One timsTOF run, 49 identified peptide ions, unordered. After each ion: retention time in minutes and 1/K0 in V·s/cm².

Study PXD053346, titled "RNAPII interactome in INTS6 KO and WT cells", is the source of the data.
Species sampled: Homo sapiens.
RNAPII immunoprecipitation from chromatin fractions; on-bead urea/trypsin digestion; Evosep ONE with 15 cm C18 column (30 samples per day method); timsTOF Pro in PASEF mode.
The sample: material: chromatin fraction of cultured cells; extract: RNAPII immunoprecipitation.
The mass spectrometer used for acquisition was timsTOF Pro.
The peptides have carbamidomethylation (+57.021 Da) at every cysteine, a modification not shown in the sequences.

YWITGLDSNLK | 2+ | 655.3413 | 31.5 min | 0.946
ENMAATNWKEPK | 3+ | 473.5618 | 13.8 min | 0.777
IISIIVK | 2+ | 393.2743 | 25.1 min | 0.729
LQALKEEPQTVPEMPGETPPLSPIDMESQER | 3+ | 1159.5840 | 31.5 min | 1.080
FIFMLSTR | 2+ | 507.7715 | 34.4 min | 0.831
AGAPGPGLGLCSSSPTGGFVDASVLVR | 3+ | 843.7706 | 36.9 min | 1.034
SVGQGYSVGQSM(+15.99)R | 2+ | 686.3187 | 11.6 min | 0.923
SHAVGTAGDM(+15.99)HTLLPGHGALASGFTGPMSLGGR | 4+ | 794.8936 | 26.9 min | 1.009
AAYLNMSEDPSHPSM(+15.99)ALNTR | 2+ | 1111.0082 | 20.2 min | 1.198
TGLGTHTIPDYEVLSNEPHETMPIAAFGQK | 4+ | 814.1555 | 31.7 min | 1.019
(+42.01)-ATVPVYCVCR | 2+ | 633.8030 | 27.3 min | 0.925
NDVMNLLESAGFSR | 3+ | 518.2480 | 40.1 min | 0.801
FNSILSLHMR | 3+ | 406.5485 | 26.8 min | 0.736
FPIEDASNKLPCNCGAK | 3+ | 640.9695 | 19.1 min | 0.816
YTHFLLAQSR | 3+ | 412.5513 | 19.1 min | 0.719
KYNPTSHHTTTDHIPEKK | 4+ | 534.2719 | 5.6 min | 0.753
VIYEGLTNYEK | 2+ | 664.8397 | 22.6 min | 0.944
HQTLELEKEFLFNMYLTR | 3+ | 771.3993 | 37.3 min | 0.971
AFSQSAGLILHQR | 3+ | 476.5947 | 20.9 min | 0.779
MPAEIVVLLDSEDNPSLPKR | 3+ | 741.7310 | 37.0 min | 0.958
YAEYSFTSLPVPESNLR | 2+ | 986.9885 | 33.6 min | 1.124
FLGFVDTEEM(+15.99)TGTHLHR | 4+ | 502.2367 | 23.9 min | 0.767
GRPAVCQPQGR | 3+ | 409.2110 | 6.5 min | 0.707
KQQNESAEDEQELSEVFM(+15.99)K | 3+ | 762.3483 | 24.2 min | 0.886
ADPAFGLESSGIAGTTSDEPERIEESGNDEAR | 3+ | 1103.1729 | 27.1 min | 1.064
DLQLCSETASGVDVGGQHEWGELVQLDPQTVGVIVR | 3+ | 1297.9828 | 42.0 min | 1.133
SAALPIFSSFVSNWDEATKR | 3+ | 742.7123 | 42.6 min | 0.930
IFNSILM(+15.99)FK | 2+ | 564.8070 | 33.7 min | 0.856
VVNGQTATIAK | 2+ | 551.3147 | 9.9 min | 0.839
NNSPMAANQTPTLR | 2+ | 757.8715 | 16.0 min | 0.956
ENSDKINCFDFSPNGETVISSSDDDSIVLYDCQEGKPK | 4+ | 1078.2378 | 31.2 min | 1.105
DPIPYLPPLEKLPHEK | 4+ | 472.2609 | 30.3 min | 0.765
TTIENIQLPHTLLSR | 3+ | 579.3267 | 30.4 min | 0.851
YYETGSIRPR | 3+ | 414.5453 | 11.8 min | 0.763
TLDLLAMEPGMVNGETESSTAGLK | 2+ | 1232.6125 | 37.5 min | 1.277
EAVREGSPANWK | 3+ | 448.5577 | 11.8 min | 0.720
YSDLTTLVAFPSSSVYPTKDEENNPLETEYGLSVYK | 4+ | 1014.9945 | 41.1 min | 1.052
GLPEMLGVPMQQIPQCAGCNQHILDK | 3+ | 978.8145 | 33.9 min | 1.007
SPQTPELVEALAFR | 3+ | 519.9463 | 36.8 min | 0.782
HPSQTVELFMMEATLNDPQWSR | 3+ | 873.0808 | 40.2 min | 0.945
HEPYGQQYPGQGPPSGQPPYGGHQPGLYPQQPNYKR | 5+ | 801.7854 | 18.3 min | 0.969
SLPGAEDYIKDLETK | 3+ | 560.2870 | 29.6 min | 0.828
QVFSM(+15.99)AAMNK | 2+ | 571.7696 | 14.7 min | 0.870
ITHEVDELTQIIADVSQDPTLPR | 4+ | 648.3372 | 42.6 min | 0.910
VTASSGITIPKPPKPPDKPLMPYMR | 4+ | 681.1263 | 26.8 min | 0.965
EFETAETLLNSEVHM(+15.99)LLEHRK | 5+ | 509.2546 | 39.5 min | 0.764
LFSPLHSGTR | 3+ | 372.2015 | 16.3 min | 0.752
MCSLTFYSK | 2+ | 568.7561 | 22.9 min | 0.879
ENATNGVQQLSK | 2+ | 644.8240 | 11.8 min | 0.900